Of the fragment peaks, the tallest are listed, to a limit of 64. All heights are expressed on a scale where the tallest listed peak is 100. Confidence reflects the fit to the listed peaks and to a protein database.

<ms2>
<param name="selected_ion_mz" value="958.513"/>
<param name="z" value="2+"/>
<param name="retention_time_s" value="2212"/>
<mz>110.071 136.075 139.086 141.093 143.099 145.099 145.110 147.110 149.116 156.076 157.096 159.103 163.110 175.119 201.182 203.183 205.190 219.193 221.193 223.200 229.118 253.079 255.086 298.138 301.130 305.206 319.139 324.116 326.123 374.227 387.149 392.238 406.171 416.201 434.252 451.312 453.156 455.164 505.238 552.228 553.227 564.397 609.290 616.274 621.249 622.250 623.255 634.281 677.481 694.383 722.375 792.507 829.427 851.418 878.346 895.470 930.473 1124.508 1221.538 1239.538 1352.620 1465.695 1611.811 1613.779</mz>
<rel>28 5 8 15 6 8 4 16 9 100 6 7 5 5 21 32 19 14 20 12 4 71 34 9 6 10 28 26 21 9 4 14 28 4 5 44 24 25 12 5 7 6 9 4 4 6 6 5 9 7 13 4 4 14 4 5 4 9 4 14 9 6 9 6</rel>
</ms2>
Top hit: [+304.2054]-SC[+57.0215]GLEGTDDLIK[+304.2054]
Confidence in the match: confident, 99%
Next best: nothing close
Molecular formula: C67[13C]14H138N20[15N]2O28S
Matched intensity: 18%
Bond coverage: 8 of 11
Species: Penaeus vannamei
Residues whose order the peaks leave open: C2-G3, G6-D8
Interpreted peaks:
mz,ion
451.312,y1
564.397,y2
677.481,y3
792.507,y4
392.238,b1
609.290,b3
722.375,b4
851.418,b5
1124.508,b8
1239.538,b9
1352.620,b10
1465.695,b11
1221.538,b9-H2O
694.383,a4

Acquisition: The sample was prepared from Penaeus vannamei. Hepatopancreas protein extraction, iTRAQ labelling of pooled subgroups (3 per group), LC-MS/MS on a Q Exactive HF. Conditions of this sample: material: hepatopancreas; treatment: white spot syndrome virus infection; time: 12 h post infection. Digest: trypsin. Instrument: Q Exactive HF.